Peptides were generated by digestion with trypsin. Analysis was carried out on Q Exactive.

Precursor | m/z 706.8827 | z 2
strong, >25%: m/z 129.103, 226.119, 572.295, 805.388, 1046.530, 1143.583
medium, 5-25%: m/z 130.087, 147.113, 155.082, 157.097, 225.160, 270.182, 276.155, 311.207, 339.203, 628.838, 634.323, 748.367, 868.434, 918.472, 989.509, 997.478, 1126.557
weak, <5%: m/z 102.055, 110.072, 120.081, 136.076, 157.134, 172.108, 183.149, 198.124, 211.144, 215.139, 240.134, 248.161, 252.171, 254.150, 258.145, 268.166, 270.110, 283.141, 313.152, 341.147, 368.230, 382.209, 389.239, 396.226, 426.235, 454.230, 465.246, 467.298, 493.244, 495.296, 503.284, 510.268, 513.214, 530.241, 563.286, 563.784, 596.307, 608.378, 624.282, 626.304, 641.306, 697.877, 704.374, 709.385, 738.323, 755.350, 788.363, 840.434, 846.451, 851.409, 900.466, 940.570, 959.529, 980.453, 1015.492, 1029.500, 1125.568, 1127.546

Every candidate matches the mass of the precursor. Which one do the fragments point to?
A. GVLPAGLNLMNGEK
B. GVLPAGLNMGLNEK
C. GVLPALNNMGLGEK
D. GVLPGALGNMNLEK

Result: D, GVLPGALGNMNLEK. For the b and y ions, the match counts are 12 for A, 13 for B, 11 for C and 17 for D.

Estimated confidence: 99%
Ion assignments: 572.295 y11++ | 1143.583 y11+ | 805.388 y7+ | 1046.530 y10+ | 226.119 int PGA | 129.103 a2+ | 157.097 b2+ | 918.472 y8+ | 155.082 int PG | 989.509 y9+ | 147.113 y1+ | 339.203 int LPGA | 628.838 y12++ | 270.182 b3+ | 276.155 y2+ | 130.087 y1-NH3+ | 748.367 y6+ | 1126.557 y11-NH3+ | 634.323 y5+ | 503.284 y4+ | 258.145 y2-H2O+ | 495.296 b6+ | 563.784 y11-NH3++ | 389.239 y3+ | 467.298 a6+ | 396.226 int PGALG | 102.055 immonium E | 563.286 y11-H2O++ | 183.149 int LP-CO | 510.268 int PGALGN | 1125.568 y11-H2O+ | 697.877 p-H2O++ | 900.466 y8-H2O+ | 268.166 int LPG | 788.363 y7-NH3+ | 1127.546 y11-NH3+ isotope | 608.378 b7+ | 252.171 b3-H2O+ | 211.144 int LP | 1029.500 y10-NH3+